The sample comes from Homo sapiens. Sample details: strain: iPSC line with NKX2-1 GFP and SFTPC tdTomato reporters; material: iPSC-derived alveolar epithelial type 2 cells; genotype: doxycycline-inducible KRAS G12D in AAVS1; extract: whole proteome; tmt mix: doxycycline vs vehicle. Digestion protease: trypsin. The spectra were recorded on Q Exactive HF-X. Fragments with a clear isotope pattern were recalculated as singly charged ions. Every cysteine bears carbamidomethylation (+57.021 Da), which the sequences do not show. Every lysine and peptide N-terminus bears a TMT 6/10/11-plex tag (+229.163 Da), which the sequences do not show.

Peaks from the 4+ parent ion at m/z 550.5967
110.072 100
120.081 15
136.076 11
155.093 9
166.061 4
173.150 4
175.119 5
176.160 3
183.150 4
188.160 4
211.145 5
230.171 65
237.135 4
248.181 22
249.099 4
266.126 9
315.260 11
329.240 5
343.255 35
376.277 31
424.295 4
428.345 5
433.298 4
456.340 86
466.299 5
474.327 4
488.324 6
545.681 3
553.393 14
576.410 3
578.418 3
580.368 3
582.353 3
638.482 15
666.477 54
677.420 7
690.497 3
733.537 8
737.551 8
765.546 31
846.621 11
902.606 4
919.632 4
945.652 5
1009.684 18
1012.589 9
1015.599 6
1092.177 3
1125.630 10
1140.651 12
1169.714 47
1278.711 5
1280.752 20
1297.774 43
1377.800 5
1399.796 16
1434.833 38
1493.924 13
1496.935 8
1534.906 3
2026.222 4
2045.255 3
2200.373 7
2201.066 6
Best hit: LLPLVHQCYLKK (confidence 0.99)
Molecular formula: C95[13C]12H178N21[15N]3O22S; Mass error: -0.2 ppm; Share of listed intensity explained: 74%; Bond coverage: 11 of 11; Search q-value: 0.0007; Species: Homo sapiens
Peak labels: Imm-H at 110.07, Imm-Y at 136.08, int LP-28 at 183.15, int LP at 211.15, intact tag at 230.17, int VH at 237.14, int HQ at 266.13, a1 at 315.26, b1 at 343.26, y1 at 376.28, a2 at 428.35, b2 at 456.34, b3 at 553.39, a4 at 638.48, b4 at 666.48, y2 at 733.54, a5 at 737.55, b5 at 765.55, y3 at 846.62, b6 at 902.61, y4 at 1009.68, y5 at 1169.71, y6-17 at 1280.75, y6 at 1297.77, y7 at 1434.83